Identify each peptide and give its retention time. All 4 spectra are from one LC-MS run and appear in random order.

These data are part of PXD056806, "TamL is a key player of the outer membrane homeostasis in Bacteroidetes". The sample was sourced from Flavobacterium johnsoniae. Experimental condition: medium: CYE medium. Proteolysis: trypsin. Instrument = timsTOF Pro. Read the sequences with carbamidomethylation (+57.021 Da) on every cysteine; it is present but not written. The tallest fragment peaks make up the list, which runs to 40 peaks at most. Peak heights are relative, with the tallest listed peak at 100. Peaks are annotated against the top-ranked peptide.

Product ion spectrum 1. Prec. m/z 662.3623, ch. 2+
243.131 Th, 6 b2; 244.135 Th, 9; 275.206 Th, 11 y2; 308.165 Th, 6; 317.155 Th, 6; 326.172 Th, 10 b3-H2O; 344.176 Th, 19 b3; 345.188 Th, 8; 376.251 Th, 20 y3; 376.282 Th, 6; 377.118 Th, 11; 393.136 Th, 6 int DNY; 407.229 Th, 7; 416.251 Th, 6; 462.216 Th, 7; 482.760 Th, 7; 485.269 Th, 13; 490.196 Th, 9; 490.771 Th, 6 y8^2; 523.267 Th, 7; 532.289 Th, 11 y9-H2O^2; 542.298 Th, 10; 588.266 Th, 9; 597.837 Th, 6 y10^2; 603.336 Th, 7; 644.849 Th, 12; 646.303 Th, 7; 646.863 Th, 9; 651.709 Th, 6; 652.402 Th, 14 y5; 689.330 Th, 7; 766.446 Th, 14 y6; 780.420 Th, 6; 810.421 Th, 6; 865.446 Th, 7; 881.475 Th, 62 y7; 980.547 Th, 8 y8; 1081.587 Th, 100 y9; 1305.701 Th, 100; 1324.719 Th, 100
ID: EITVDNYLTKK (near certain, 99%)
Recorded at 41.2 min

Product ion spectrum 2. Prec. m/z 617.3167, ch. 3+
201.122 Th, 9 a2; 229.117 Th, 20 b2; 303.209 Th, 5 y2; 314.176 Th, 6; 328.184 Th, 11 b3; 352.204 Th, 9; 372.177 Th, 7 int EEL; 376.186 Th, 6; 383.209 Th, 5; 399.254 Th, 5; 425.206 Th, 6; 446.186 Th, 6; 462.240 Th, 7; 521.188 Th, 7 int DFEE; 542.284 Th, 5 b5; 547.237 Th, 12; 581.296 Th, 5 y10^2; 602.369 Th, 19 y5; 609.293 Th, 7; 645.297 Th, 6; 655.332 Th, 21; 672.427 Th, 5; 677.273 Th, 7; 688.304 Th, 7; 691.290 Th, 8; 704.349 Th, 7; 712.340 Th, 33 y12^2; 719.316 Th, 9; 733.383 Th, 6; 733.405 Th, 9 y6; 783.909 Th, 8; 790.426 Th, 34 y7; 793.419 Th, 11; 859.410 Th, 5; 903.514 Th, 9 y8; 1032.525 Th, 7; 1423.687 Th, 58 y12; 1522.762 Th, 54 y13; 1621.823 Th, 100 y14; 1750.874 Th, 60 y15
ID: VEVVDFEELGMEAVRK (near certain, 99%)
Recorded at 73.5 min

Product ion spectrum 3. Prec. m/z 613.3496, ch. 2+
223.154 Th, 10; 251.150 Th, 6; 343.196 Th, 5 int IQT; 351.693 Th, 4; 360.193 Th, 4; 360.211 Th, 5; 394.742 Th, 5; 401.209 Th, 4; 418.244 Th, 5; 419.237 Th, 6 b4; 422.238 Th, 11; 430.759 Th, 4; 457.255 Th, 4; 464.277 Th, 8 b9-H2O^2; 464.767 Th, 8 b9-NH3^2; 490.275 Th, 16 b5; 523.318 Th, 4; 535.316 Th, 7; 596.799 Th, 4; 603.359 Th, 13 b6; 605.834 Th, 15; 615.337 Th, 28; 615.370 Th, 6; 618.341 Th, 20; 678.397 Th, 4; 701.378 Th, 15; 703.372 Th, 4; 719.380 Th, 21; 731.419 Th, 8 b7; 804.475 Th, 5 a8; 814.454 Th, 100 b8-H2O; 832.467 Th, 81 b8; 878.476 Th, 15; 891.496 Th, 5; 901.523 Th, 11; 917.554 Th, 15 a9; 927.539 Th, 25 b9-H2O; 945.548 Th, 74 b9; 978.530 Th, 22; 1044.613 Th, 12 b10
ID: IPAHAIQTLVY (near certain, 99%)
Recorded at 60.1 min

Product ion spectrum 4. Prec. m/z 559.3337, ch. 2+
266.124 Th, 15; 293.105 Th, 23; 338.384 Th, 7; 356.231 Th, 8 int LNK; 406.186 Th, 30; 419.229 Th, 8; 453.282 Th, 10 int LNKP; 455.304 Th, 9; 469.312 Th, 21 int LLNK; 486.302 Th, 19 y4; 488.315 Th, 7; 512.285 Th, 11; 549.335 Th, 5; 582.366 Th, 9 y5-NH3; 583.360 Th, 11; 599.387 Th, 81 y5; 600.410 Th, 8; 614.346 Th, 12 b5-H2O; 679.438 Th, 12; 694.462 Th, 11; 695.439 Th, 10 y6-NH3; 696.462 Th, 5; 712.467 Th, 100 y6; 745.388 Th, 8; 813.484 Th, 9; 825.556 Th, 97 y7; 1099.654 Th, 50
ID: EYILLNKPK (near certain, 99%)
Recorded at 34.5 min